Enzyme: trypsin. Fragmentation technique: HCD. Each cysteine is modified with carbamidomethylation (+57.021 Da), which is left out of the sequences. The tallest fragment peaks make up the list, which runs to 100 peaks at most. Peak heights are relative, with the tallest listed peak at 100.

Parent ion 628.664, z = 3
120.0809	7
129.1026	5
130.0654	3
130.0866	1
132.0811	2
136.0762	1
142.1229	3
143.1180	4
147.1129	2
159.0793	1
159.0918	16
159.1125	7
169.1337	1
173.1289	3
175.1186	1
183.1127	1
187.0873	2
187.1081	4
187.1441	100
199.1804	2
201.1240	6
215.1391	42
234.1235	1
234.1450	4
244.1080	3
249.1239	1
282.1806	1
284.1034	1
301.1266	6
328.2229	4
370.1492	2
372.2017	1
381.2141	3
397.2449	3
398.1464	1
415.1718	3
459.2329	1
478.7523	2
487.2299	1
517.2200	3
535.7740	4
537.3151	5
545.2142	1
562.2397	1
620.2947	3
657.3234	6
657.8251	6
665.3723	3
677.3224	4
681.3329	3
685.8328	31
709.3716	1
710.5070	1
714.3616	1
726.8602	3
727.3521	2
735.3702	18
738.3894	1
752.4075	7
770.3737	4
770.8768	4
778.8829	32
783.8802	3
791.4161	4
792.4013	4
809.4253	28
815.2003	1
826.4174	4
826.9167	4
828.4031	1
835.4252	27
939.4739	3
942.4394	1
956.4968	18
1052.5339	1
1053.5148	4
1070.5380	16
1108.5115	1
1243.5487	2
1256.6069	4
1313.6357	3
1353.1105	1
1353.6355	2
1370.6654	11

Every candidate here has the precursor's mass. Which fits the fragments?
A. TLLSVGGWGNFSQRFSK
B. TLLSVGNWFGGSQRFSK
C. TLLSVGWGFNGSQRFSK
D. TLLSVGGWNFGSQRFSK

D
Per candidate, the matched b and y ions number 18 for A, 16 for B, 18 for C and 21 for D.

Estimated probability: 0.99
Assignments: imm. F at 120.08 | y1-18 at 129.10 | y1-17 at 130.09 | y1 at 147.11 | imm. W at 159.09 | int(SV-28) at 159.11 | int(LS-28) at 173.13 | int(LS-18) at 183.11 | int(SV) at 187.11 | a2 at 187.14 | int(LS) at 201.12 | b2 at 215.14 | y2 at 234.15 | int(GW) at 244.11 | b3 at 328.22 | int(SQR) at 372.20 | y3 at 381.21 | b4-18 at 397.24 | int(GGWN) at 415.17 | y8^2 at 478.75 | y9^2 at 535.77 | y4 at 537.32 | y10-17^2 at 620.29 | y11^2 at 657.32 | y11^2 13C at 657.83 | y5 at 665.37 | y12-17^2 at 677.32 | y12^2 at 685.83 | y13-17^2 at 726.86 | y13^2 at 735.37 | y6 at 752.41 | y14-17^2 at 770.37 | y14-17^2 13C at 770.88 | y14^2 at 778.88 | y7-18 at 791.42 | y7-17 at 792.40 | y7 at 809.43 | y15-18^2 at 826.42 | y15-17^2 at 826.92 | y15^2 at 835.43 | y8-17 at 939.47 | y8 at 956.50 | y9-18 at 1052.53 | y9-17 at 1053.51 | y9 at 1070.54 | y10 at 1256.61 | y11 at 1313.64 | y12-17 at 1353.64 | y12 at 1370.67